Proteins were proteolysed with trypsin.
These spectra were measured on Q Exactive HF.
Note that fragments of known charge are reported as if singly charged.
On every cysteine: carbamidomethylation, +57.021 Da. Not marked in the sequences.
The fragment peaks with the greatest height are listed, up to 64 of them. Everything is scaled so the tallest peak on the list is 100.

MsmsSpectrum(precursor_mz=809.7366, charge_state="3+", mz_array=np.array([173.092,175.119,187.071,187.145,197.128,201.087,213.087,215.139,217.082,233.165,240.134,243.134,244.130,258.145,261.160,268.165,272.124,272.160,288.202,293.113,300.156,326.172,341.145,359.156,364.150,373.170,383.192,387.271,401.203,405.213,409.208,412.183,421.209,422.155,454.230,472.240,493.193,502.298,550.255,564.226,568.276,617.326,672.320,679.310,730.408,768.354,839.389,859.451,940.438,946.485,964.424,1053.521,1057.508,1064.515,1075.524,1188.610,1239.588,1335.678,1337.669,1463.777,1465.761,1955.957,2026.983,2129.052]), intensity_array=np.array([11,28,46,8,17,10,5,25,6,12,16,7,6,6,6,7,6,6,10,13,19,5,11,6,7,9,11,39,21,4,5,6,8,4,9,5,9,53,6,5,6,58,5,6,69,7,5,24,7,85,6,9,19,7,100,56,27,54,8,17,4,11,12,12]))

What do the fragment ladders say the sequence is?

In neutral form, the 3+ precursor at m/z 809.7366 has a mass of 2426.188 Da.

Take water plus a proton (19.018) as the start and read the y series from the C-terminus:
y1 175.119: +156.101 = R
y2 288.202: +113.083 = L/I
y3 387.271: +99.069 = V
y4 502.298: +115.027 = D
y5 617.326: +115.028 = D
y6 730.408: +113.082 = L/I
y7 859.451: +129.043 = E
y8 946.485: +87.034 = S
y9 1075.524: +129.039 = E
y10 1188.610: +113.086 = L/I
y11 1335.678: +147.068 = F
y12 1463.777: +128.099 = K
y ion 1955.957: +492.180 = residues left unassigned
y ion 2026.983: +71.026 = A
Between the last y ion and the whole peptide (MH+): 400.21 = residues left unassigned

The b-ion series, read from the N-terminus, with a start of 1.007 (one proton):
b ion 187.071: +186.064 = maybe W, or A + D, or E + G; order not shown
b ion 300.156: +113.085 = L/I
b ion 401.203: +101.047 = T
b ion 472.240: +71.037 = A
b ion 672.320: +200.080 = maybe A + E; order not shown
b ion 964.424: +292.104 = maybe E + Y; order not shown
b ion 1239.588: +275.164 = maybe F + K; order not shown

Partial sequence: [186.064 Da]LTA[200.080 Da][292.104 Da]KFLESELDDVLR. I and L are not distinguished.

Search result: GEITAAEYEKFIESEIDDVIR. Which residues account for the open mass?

- GE: calculated 186.064, observed 186.064
- AE: calculated 200.080, observed 200.080
- YE: calculated 292.106, observed 292.104
Peptide mass: 2426.185 Da (calculated).

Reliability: 99%
Annotation: int TA = 173.092, y1 = 175.119, b2 = 187.071, int IT-CO = 187.145, int IT-H2O = 197.128, int AE = 201.087, int IT = 215.139, int ES = 217.082, int FI-CO = 233.165, int EK-H2O = 240.134, int EI = 243.134, int TAA = 244.130, int EK = 258.145, int FI = 261.160, int AAE = 272.124, a3 = 272.160, y2 = 288.202, int EY = 293.113, b3 = 300.156, int AEY = 364.150, int TAAE = 373.170, b4-H2O = 383.192, y3 = 387.271, b4 = 401.203, int EKF = 405.213, int YEK = 421.209, int EYE = 422.155, b5-H2O = 454.230, b5 = 472.240, int AEYE = 493.193, y4 = 502.298, int YEKF = 568.276, y5 = 617.326, b7 = 672.320, y6 = 730.408, y7 = 859.451, y8 = 946.485, b9 = 964.424, y9-H2O = 1057.508, y9 = 1075.524, y10 = 1188.610, b11 = 1239.588, y11 = 1335.678, y12 = 1463.777, y16 = 1955.957, y17 = 2026.983